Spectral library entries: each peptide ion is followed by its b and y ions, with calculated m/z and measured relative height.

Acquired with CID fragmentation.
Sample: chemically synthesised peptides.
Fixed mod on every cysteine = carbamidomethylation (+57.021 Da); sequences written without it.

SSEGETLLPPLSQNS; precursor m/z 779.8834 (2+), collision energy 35
304.114 [17] (b_3) | 348.151 [1] (y_3) |
435.183 [10] (y_4) | 490.178 [31] (b_5) |
548.267 [38] (y_5) | 591.226 [25] (b_6) |
645.320 [23] (y_6) | 704.310 [117] (b_7) |
742.373 [999] (y_7) | 817.394 [413] (b_8) |
855.457 [72] (y_8) | 914.447 [29] (b_9) |
968.541 [33] (y_9) | 1011.499 [6] (b_10) |
1069.589 [63] (y_10) | 1124.583 [1] (b_11) |
1198.631 [5] (y_11) | 1211.615 [12] (b_12) |
1255.653 [19] (y_12) | 1339.674 [6] (b_13)

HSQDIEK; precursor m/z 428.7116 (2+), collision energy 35
147.113 [298] (y_1) | 225.098 [244] (b_2) |
234.596 [10] (b_4^2) | 276.155 [139] (y_2) |
291.138 [8] (b_5^2) | 316.666 [6] (y_5^2) |
353.157 [44] (b_3) | 355.659 [9] (b_6^2) |
360.182 [7] (y_6^2) | 389.239 [999] (y_3) |
468.184 [928] (b_4) | 504.266 [56] (y_4) |
581.268 [311] (b_5) | 632.325 [273] (y_5) |
710.310 [675] (b_6) | 719.357 [929] (y_6)

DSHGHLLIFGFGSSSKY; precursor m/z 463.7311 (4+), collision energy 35
155.592 [2] (y_2^2) | 182.081 [88] (y_1) |
199.077 [23] (b_4^2) | 199.108 [23] (y_3^2) |
203.066 [12] (b_2) | 216.435 [12] (b_6^3) |
254.129 [5] (b_7^3) | 267.606 [12] (b_5^2) |
310.176 [57] (y_2) | 314.650 [62] (y_6^2) |
340.125 [13] (b_3) | 380.690 [200] (b_7^2) |
388.185 [16] (y_7^2) | 397.147 [158] (b_4) |
397.208 [158] (y_3) | 408.877 [392] (b_11^3) |
416.695 [10] (y_8^2) | 437.233 [163] (b_8^2) |
484.240 [217] (y_4) | 490.230 [7] (y_9^2) |
504.933 [6] (y_14^3) | 510.767 [113] (b_9^2) |
514.916 [14] (b_15^3) | 534.206 [83] (b_5) |
539.277 [999] (b_10^2) | 546.772 [24] (y_10^2) |
550.619 [6] (y_15^3) | 571.272 [86] (y_5) |
603.314 [21] (y_11^2) | 612.812 [422] (b_11^2) |
628.294 [82] (y_6) | 641.322 [273] (b_12^2) |
647.290 [49] (b_6) | 684.838 [69] (b_13^2) |
728.354 [7] (b_14^2) | 728.385 [7] (y_13^2) |
760.374 [40] (b_7) | 771.870 [18] (b_15^2) |
775.362 [1] (y_7) | 825.425 [1] (y_15^2) |
832.384 [2] (y_8) | 868.941 [1] (y_16^2) |
873.458 [24] (b_8) | 1020.526 [2] (b_9) |
1077.548 [19] (b_10) | 1224.616 [1] (b_11)

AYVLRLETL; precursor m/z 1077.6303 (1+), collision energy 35
334.176 [104] (b_3) | 447.260 [48] (b_4) |
475.276 [3] (y_4) | 603.361 [399] (b_5) |
631.377 [56] (y_5) | 716.445 [162] (b_6) |
744.461 [48] (y_6) | 843.530 [39] (y_7) |
845.488 [999] (b_7) | 946.536 [229] (b_8) |
1006.593 [16] (y_8)

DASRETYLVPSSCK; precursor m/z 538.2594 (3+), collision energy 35
187.071 [4] (b_2) | 197.591 [2] (y_3^2) |
241.107 [1] (y_4^2) | 274.103 [2] (b_3) |
289.634 [285] (y_5^2) | 307.143 [5] (y_2) |
330.651 [5] (b_6^2) | 339.168 [32] (y_6^2) |
394.175 [9] (y_3) | 395.710 [10] (y_7^2) |
412.183 [12] (b_7^2) | 430.204 [5] (b_4) |
468.725 [89] (b_8^2) | 477.242 [9] (y_8^2) |
481.208 [45] (y_4) | 518.259 [999] (b_9^2) |
527.766 [6] (y_9^2) | 559.247 [4] (b_5) |
566.785 [7] (b_10^2) | 578.260 [692] (y_5) |
610.301 [3] (b_11^2) | 653.817 [12] (b_12^2) |
660.295 [11] (b_6) | 670.337 [5] (y_11^2) |
677.329 [46] (y_6) | 713.853 [6] (y_12^2) |
733.833 [8] (b_13^2) | 790.413 [9] (y_7) |
823.358 [12] (b_7) | 936.442 [70] (b_8) |
1035.510 [99] (b_9)

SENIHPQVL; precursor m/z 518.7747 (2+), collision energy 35
217.082 [104] (b_2) | 231.170 [56] (y_2) |
291.138 [3] (b_5^2) | 297.174 [1] (y_5^2) |
331.125 [35] (b_3) | 339.664 [7] (b_6^2) |
353.716 [2] (y_6^2) | 359.229 [9] (y_3) |
403.693 [38] (b_7^2) | 410.737 [10] (y_7^2) |
444.209 [205] (b_4) | 453.227 [999] (b_8^2) |
456.282 [261] (y_4) | 475.259 [25] (y_8^2) |
581.268 [247] (b_5) | 593.341 [151] (y_5) |
678.321 [20] (b_6) | 706.425 [40] (y_6) |
806.379 [140] (b_7) | 820.468 [250] (y_7) |
905.448 [196] (b_8) | 949.510 [2] (y_8)